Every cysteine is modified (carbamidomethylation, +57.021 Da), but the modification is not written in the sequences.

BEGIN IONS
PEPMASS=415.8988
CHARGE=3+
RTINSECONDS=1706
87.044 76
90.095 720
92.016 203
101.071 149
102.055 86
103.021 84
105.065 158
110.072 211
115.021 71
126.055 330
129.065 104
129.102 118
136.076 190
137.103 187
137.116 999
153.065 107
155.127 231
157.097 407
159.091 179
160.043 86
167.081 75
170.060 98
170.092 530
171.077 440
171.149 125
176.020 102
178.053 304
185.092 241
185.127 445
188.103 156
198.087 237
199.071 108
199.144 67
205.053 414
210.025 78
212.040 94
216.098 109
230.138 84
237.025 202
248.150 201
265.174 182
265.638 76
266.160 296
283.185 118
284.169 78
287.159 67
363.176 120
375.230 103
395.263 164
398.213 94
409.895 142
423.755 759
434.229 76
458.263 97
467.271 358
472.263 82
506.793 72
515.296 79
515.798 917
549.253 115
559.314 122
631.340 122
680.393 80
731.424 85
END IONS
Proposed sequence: QSPSPSTR[Label:13C(6)15N(4)]PIR[Label:13C(6)15N(4)]
Certainty: 0.99
Not ruled out: none close
Elemental formula: C39[13C]12H88N10[15N]8O17
Calculated mass: 1244.6740 Da
Mass error: +0.4 ppm
Intensity explained: 30%
Backbone bonds with an ion: 7 of 10
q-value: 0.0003
Protein: Serine/arginine repetitive matrix protein 1 (SRRM1, Q8IYB3)
Residues: 712-722
Neutral mass: 1244.675 Da
Residues the ladder does not order: S6-R8, P9-I10
Peaks accounted for:
m/z 185.127: y(1)+
m/z 395.263: y(3)+
m/z 375.230: y(6)++
m/z 423.755: y(7)++
m/z 467.271: y(8)++
m/z 515.798: y(9)++
m/z 559.314: y(10)++
m/z 216.098: b(2)+
m/z 458.263: y(8)-H2O++
m/z 506.793: y(9)-H2O++
m/z 198.087: b(2)-H2O+
m/z 199.071: b(2)-NH3+
m/z 101.071: a(1)+
m/z 188.103: a(2)+
m/z 409.895: precursor-H2O+++

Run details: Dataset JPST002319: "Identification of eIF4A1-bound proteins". The analysed material came from Homo sapiens. Conditions of this sample: strain: HEK293; material: cells; extract: streptavidin pulldown; silac mix: light naive cells vs heavy SBP-tagged eIF4A1-expressing cells. The digest was prepared with trypsin. Tandem mass spectra were obtained on Q Exactive.